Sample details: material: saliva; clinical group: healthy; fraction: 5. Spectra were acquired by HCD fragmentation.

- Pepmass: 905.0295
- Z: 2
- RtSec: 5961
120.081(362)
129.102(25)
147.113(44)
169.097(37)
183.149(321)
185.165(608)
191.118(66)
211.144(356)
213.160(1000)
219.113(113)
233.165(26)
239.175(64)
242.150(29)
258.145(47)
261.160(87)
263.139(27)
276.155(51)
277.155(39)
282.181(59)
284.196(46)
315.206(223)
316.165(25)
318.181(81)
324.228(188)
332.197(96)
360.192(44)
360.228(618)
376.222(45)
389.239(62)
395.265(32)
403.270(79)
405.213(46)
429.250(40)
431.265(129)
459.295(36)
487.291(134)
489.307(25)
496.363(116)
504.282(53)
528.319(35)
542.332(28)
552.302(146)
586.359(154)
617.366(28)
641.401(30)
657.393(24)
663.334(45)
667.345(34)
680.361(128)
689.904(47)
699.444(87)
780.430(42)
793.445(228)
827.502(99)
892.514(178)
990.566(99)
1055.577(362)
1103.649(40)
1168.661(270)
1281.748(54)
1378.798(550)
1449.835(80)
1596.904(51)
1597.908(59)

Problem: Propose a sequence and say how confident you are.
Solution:
1. VLFAPIIYVLQYLEK, very strong, 99%

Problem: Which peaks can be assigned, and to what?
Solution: 120.081: imm F, 129.102: y1-H2O, 147.113: y1, 169.097: int AP, 183.149: int PI-CO, 185.165: a2, 191.118: int FA-CO, 211.144: int PI, 213.160: b2, 219.113: int FA, 233.165: int LF-CO, 242.150: int LQ, 258.145: y2-H2O, 261.160: int LF, 263.139: int YV, 276.155: y2, 277.155: int IY, 282.181: int API, 316.165: int FAP, 324.228: int PII, 332.197: int LFA, 360.228: b3, 376.222: int IYV, 389.239: y3, 395.265: int APII, 403.270: a4, 405.213: int LQY, 429.250: int LFAP, 431.265: b4, 487.291: int PIIY, 489.307: int IIYV, 504.282: int YVLQ, 528.319: b5, 552.302: y4, 586.359: int PIIYV, 641.401: b6, 663.334: y5-NH3, 680.361: y5, 689.904: y11 2+, 699.444: int PIIYVL, 793.445: y6, 892.514: y7, 1055.577: y8, 1168.661: y9, 1281.748: y10, 1378.798: y11, 1449.835: y12, 1596.904: y13, 1597.908: y13 13C

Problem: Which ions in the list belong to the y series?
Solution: y1, y2, y3, y4, y5, y6, y7, y8, y9, y10, y11, y12 and y13.

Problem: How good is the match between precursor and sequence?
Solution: From the calculated m/z, 905.0317, an error of -2.4 ppm follows.